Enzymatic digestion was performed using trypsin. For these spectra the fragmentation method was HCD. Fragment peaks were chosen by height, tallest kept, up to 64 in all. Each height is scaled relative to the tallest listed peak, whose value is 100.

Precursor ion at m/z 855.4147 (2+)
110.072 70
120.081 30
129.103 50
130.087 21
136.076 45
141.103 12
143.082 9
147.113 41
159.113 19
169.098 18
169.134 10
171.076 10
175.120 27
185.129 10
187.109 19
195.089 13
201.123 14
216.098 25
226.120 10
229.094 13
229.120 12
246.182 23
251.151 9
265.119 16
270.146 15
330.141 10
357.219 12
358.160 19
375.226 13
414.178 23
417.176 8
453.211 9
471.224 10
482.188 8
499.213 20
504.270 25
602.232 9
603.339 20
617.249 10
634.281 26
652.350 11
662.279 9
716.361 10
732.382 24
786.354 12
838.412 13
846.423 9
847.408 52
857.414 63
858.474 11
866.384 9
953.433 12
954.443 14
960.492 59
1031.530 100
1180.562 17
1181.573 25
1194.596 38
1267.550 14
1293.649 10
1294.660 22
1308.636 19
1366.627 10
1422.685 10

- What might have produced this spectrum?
  1. VSTNNYALDEVEEVK (high)

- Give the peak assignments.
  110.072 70 ?
120.081 30 ?
129.103 50 y1-H2O
130.087 21 y1-NH3
136.076 45 immonium Y
141.103 12 ?
143.082 9 ?
147.113 41 y1
159.113 19 a2
169.098 18 b2-H2O
169.134 10 ?
171.076 10 ?
175.120 27 ?
185.129 10 internal AL
187.109 19 b2
195.089 13 ?
201.123 14 internal LD-CO
216.098 25 internal TN
226.120 10 ?
229.094 13 internal NN
229.120 12 internal LD
246.182 23 y2
251.151 9 ?
265.119 16 ?
270.146 15 b3-H2O
330.141 10 internal TNN
357.219 12 y3-H2O
358.160 19 internal LDE
375.226 13 y3
414.178 23 ?
417.176 8 internal STNN
453.211 9 ?
471.224 10 ?
482.188 8 ?
499.213 20 b5-NH3
504.270 25 y4
602.232 9 ?
603.339 20 y5
617.249 10 ?
634.281 26 ?
652.350 11 ?
662.279 9 b6-NH3
716.361 10 ?
732.382 24 y6
786.354 12 ?
838.412 13 ?
846.423 9 ?
847.408 52 y7
857.414 63 ?
858.474 11 ?
866.384 9 ?
953.433 12 ?
954.443 14 ?
960.492 59 y8
1031.530 100 y9
1180.562 17 ?
1181.573 25 ?
1194.596 38 y10
1267.550 14 ?
1293.649 10 ?
1294.660 22 ?
1308.636 19 y11
1366.627 10 ?
1422.685 10 y12

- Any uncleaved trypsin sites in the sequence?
  Missed sites: 0.

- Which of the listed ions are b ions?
  b2.